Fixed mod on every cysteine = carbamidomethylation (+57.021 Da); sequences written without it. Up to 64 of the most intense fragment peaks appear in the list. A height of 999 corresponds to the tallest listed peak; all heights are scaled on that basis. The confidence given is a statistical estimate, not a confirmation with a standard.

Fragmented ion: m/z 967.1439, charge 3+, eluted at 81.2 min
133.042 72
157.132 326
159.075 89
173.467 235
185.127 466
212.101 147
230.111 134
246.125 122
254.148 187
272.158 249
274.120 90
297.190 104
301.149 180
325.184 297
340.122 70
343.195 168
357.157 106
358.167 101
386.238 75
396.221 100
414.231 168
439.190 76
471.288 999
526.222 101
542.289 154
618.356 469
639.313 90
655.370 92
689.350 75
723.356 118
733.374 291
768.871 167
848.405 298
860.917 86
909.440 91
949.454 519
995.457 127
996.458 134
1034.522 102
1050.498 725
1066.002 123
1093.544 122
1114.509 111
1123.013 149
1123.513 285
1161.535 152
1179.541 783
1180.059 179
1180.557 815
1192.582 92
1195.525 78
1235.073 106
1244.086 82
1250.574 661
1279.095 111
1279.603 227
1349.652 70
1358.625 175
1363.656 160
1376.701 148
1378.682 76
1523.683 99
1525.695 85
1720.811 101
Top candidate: LASAAQLN[+0.9840]SHVSPVCLAETTDDFPGGLK
How sure: moderate, 75%
Observed mass: 2898.410 Da
Matched peaks: 471.288 = y5; 1179.541 = y11; 1050.498 = y10; 1250.574 = y12; 949.454 = y9; 618.356 = y6; 185.127 = b2; 157.132 = a2; 848.405 = y8; 325.184 = b4-H2O; 733.374 = y7; 1123.513 = y21++ isotope; 272.158 = b3; 1279.603 = y24++ isotope; 254.148 = b3-H2O; 301.149 = internal ASAA; 414.231 = b5; 343.195 = b4; 768.871 = b15++; 1363.656 = y13; 542.289 = b6; 1161.535 = y11-H2O; 1123.013 = y21++; 1376.701 = b14; 212.101 = internal PGG; 230.111 = internal ASA; 246.125 = internal CL-CO; 1093.544 = b11; 1114.509 = y21-NH3++; 1279.095 = y24++; 1235.073 = y23-NH3++; 357.157 = internal PVC; 358.167 = internal SAAQ; 396.221 = b5-H2O; 1523.683 = y14; 655.370 = b7; 639.313 = b13++; 274.120 = internal CL; 159.075 = internal AS; 439.190 = internal N[+0.9840]SHV; 386.238 = a5; 133.042 = imm. C(cam); 340.122 = internal N[+0.9840]SH

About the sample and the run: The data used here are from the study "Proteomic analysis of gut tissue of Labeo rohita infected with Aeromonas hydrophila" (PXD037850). Sample source (organism): Labeo rohita. Conditions of this sample: material: intestine tissue; treatment: vehicle (PBS injection); time: 48 hours post infection. Proteins were subjected to digestion with trypsin. Recorded with HCD fragmentation (instrument: Orbitrap Fusion).